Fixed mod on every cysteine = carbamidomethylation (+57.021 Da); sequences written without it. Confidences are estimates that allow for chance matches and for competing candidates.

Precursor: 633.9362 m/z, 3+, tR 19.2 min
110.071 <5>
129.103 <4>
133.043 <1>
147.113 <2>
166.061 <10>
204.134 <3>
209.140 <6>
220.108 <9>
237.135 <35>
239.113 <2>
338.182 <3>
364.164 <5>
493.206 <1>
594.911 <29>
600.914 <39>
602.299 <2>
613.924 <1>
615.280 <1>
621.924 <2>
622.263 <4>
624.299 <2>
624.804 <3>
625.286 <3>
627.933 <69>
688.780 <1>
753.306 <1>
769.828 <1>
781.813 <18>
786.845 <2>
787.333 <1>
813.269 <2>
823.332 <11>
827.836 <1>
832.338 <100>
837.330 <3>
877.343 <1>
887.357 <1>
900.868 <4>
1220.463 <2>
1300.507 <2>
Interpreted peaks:
y1 +K	147.113
y2 +G	204.134
y3 +C	364.164
y4 +E	493.206
y6 +CC	813.269
y9 +PFY	1220.463
y10(2+) +R	688.780
y11(2+) +E	753.306
y12(2+) +G	781.813
y13(2+) +T	832.338
y14(2+) +H	900.868
y14(3+)	600.914
b2 +VH	237.135
b3 +T	338.182
b14(2+)	877.343
y1-18	129.103
y13-18(2+)	823.332
b10-18(2+)	615.280
a2	209.140
precursor-18(3+)	627.933
internal-HT	239.113
immonium H	110.071
immonium C(cam)	133.043
Call: VHTGERPFYCCECGK, probability 99%
Mods: only the fixed ones
Elemental formula: C79H118N24O25S3
Mass error: +0.3 ppm
Bonds covered: 11 of 14
Stretches of unproven order: P7-Y9

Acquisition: The fragmentation method was HCD. Origin: chemical peptide synthesis.